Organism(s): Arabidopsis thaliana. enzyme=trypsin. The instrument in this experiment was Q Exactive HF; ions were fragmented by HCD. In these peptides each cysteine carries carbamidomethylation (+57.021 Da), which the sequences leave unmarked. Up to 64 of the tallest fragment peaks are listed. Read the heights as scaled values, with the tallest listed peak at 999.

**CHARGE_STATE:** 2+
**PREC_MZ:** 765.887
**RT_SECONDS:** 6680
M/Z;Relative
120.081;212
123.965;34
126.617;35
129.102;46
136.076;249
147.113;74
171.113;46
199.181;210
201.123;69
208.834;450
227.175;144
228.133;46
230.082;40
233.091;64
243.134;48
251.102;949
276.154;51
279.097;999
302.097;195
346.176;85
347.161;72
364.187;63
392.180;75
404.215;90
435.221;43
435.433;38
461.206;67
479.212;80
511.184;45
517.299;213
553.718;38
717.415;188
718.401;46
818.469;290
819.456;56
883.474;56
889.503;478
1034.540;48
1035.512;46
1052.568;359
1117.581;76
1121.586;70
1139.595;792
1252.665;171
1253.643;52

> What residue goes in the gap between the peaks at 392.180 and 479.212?
A difference of 87.032 is observed; it matches serine (S), residue mass 87.032.

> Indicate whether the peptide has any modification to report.
Yes: deamidation on N1.

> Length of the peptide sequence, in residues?
Number of residues: 13.

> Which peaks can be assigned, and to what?
147.113  y1 +K
276.154  y2 +E
404.215  y3 +Q
517.299  y4 +L
717.415  y6 +SL
818.469  y7 +T
889.503  y8 +A
1052.568  y9 +Y
1139.595  y10 +S
1252.665  y11 +I
279.097  b2 +N(deam)Y
392.180  b3 +I
479.212  b4 +S
129.102  y1-H2O
1034.540  y9-H2O
1121.586  y10-H2O
461.206  b4-H2O
251.102  a2
364.187  a3
199.181  int(LL-CO)
201.123  int(IS)
227.175  int(LL)
435.221  int(ISYA)
136.076  imm(Y)

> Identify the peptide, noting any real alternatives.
{"N(deam)YISYATSLLQEK": "strong"}